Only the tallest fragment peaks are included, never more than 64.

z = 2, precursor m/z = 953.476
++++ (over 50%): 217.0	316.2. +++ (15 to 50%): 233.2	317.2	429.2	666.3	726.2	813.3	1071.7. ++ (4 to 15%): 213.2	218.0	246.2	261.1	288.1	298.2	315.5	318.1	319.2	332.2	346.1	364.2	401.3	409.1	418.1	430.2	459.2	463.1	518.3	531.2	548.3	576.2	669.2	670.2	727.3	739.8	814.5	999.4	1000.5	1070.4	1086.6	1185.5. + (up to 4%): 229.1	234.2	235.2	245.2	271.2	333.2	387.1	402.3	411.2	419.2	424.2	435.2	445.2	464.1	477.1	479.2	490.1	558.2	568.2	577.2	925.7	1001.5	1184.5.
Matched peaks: y2 (246.2), y3 (409.1), y5 (669.2), y6 (726.2), y7 (813.3), y8 (999.4), y9 (1070.4), y11^2+ (666.3), y12^2+ (739.8), b2 (217.0), b3 (316.2), b4 (429.2), b5 (576.2), y2-NH3 (229.1), b3-H2O (298.2), b4-H2O (411.2), b5-H2O (558.2), a3 (288.1), a4 (401.3), a5 (548.3), b4 isotope (430.2), y5 isotope (670.2)
Interpretation: SEVIFPYAWSGPYYVK
Certainty: 99%
Calculated monoisotopic mass: 1904.9349 Da
Matched intensity: 57%
Protein match: Cell wall-associated protease (wprA, P54423)
Taxon: Bacillus subtilis

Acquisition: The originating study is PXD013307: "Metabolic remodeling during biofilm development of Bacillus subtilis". The sample under study is from Bacillus subtilis subsp. subtilis NCIB 3610 = ATCC 6051 = DSM 10. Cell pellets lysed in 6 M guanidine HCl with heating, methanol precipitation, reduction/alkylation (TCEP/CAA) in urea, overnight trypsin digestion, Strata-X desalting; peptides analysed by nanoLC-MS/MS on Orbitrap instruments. The sample: strain: NCIB 3610; material: pellicle biofilm cells; time: 28 h. The enzyme used for digestion was trypsin. Dissociation method: HCD. The fragment scans are low resolution (about ±0.5 m/z).